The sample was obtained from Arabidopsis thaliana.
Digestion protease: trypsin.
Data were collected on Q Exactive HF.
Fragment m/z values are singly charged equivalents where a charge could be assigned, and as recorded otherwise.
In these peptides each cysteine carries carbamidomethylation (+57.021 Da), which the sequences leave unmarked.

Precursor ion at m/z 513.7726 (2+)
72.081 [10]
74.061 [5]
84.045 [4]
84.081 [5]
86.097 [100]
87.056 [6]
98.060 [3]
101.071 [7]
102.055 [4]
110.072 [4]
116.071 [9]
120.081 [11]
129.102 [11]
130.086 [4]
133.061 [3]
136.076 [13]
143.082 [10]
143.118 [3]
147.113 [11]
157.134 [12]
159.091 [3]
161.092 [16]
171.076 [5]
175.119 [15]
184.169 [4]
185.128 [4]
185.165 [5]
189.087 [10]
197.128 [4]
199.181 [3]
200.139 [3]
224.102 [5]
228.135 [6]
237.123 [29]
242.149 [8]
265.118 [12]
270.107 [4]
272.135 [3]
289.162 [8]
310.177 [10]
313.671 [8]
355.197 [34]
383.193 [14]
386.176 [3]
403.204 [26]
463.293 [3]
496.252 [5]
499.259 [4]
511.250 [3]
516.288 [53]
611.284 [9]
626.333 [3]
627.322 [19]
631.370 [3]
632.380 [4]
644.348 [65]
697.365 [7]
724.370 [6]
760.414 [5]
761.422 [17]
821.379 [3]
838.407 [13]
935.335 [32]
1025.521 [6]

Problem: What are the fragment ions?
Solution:
175.119,y1 +R
289.162,y2 +N
403.204,y3 +N
516.288,y4 +L
644.348,y5 +Q
270.107,b3 +(-17.03)-QSA
383.193,b4 +I
511.250,b5 +Q
272.135,y2-NH3
386.176,y3-NH3
499.259,y4-NH3
627.322,y5-NH3
84.045,a1
171.076,a2
355.197,a4
157.134,AI-CO internal
185.128,AI internal
200.139,LN-CO internal
228.135,LN internal
242.149,IQ internal
86.097,immonium L/I
87.056,immonium N
101.071,immonium Q

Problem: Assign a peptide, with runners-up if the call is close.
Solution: (-17.03)-QSAIQLNNR
Posterior probability: 99%
Runners-up: none close

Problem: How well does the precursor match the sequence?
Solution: The theoretical m/z is 513.7700, which gives an error of +5.1 ppm.

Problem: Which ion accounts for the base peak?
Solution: The signal at m/z 86.097 corresponds to immonium L/I, namely the immonium ion of leucine or isoleucine.